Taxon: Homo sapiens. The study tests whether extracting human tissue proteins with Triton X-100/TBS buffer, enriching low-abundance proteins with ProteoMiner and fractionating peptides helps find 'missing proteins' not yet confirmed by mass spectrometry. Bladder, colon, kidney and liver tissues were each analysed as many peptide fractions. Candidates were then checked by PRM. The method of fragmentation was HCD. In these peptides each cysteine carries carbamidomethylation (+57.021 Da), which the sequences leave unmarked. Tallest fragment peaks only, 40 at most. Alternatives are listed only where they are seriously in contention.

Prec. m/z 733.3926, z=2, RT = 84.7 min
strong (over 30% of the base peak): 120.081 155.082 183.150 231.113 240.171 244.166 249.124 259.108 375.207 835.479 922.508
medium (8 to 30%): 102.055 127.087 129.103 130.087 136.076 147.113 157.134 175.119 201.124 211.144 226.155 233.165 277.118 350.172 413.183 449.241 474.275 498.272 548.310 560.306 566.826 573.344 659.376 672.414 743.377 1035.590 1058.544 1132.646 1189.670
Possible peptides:
1. EFGPISYVVVMPK - 99%
Modifications: none; Error: +1.3 ppm; Backbone bonds with an ion: 11 of 12; Protein: Heterogeneous nuclear ribonucleoprotein L (HNRNPL, P14866); Location: 124-136; Residues whose order the peaks leave open: E1-F2
Identified fragments:
147.11 y1
244.17 y2
375.21 y3
474.28 y4
573.34 y5
672.41 y6
835.48 y7
922.51 y8
1035.59 y9
1132.65 y10
566.83 y10^2
1189.67 y11
277.12 b2
129.10 y1-H2O
130.09 y1-NH3
226.16 y2-H2O
259.11 b2-H2O
413.18 b4-H2O
102.06 a1
249.12 a2
127.09 int(GP-CO)
155.08 int(GP)
183.15 int(PI-CO)
201.12 int(IS)
211.14 int(PI)
350.17 int(SYV)
449.24 int(SYVV)
560.31 int(PISYV)
659.38 int(PISYVV)
120.08 imm F
136.08 imm Y